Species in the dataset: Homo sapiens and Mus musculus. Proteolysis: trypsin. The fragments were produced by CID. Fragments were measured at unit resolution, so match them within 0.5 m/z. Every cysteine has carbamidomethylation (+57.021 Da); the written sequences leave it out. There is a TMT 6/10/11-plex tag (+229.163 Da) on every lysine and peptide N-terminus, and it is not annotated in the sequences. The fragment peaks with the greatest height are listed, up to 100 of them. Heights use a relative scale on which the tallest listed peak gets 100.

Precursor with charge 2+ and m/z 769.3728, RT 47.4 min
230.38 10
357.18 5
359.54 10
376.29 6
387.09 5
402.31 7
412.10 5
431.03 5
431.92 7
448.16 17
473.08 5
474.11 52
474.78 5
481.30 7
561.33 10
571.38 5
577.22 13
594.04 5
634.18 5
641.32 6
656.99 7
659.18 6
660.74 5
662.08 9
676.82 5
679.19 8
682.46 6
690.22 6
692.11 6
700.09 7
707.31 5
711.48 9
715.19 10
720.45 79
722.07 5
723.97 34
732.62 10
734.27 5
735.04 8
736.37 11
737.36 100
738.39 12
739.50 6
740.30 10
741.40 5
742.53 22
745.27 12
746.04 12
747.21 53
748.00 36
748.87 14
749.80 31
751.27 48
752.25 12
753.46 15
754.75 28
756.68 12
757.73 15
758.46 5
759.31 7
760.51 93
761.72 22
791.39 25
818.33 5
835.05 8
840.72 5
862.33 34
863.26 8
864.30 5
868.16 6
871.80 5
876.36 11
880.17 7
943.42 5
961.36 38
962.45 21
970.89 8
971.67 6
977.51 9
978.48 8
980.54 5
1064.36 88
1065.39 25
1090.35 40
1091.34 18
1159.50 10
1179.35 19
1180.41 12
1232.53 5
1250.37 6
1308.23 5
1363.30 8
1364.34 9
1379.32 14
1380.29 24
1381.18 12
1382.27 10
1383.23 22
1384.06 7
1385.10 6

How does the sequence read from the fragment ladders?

The precursor ion at m/z 769.3728 carries charge 2+, so its neutral mass is 1536.731 Da.

In the y series, reading runs from the C-terminus and begins at water plus a proton (19.018):
y ion 448.16: +429.14 = a gap that this step does not resolve
y ion 577.22: +129.06 = E
y ion 747.21: +169.99 = tentatively A + V, or G + L/I, order unknown
y ion 876.36: +129.15 = E
y ion 1064.36: +188.00 = tentatively G + M, or S + T, order unknown
y ion 1179.35: +114.99 = D
Last y -> MH+ (whole peptide): 358.39 = E with the terminal +229.16

With a proton (1.007) as the starting point, the b ladder from the N-terminus reads:
b2 474.11: +473.10 = tentatively D + E, or F + P, or L/I + M, or M(+15.99) + P, after taking off the terminal +229.16, order unknown
b4 662.08: +187.97 = tentatively G + M, or S + T, order unknown
b5 791.39: +129.31 = E
b6 862.33: +70.94 = A
b7 961.36: +99.03 = V
b8 1090.35: +128.99 = E
b9 1250.37: +160.02 = C(+57.02)
What remains between the final b ion and the whole peptide (MH+, less water)? 269.36 = tentatively L/I + R, order unknown

What the steps support is ED{187.97}EAVEC{269.36}; they leave the rest open.

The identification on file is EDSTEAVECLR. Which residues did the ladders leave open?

187.97 = ST (calculated 188.080)
269.36 = LR (calculated 269.185)
Calculated mass 1536.729 Da; observed 1536.731 Da.

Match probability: 0.99
Explained peaks: 760.51 = prec-18^2, 1064.36 = y9, 747.21 = y6, 474.11 = b2, 1090.35 = b8, 961.36 = b7, 862.33 = b6, 791.39 = b5, 1065.39 = y9 isotope, 962.45 = b7 isotope, 1179.35 = y10, 1091.34 = b8 isotope, 448.16 = y3, 577.22 = y4, 1180.41 = y10 isotope, 876.36 = y7, 662.08 = b4, 863.26 = b6 isotope, 659.18 = y5-17, 1250.37 = b9, 634.18 = a4, 431.03 = y3-17, 1232.53 = b9-18, 943.42 = b7-18